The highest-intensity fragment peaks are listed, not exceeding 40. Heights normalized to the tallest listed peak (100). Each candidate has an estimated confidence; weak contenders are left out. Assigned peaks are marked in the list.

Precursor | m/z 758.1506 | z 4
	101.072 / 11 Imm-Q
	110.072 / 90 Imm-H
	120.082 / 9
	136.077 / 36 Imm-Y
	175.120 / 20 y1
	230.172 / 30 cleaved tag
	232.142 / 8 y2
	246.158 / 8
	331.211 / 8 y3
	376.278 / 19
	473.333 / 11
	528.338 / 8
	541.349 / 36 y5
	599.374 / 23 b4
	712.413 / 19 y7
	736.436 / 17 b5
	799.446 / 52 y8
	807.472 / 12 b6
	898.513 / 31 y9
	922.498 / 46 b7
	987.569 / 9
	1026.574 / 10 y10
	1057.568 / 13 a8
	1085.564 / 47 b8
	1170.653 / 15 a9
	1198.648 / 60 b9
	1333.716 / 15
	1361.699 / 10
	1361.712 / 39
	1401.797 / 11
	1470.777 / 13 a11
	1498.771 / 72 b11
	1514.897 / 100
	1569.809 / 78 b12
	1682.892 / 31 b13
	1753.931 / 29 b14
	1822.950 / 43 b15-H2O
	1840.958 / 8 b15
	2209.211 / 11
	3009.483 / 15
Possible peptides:
* (tmt)-LAGQHADYLYHALASYQVSGNPLVGR	99%
Modified residues: a TMT 6/10/11-plex tag on the N-terminus; Calculated mass: 3028.5722 Da; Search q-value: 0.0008; Protein: C-type cytochrome (H16_A1121, Q0KCK9); Location: 59-84; Taxon: Cupriavidus necator; Order taken from the database: L1-Q4, Y10-H11, G20-N21, P22-L23

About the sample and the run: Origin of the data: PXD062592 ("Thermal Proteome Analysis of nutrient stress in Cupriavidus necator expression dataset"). Species: Cupriavidus necator H16. Sample details: strain: H16; material: cells. Protein cleavage by trypsin. The instrument used was Q Exactive. Note that fragments of known charge are reported as if singly charged.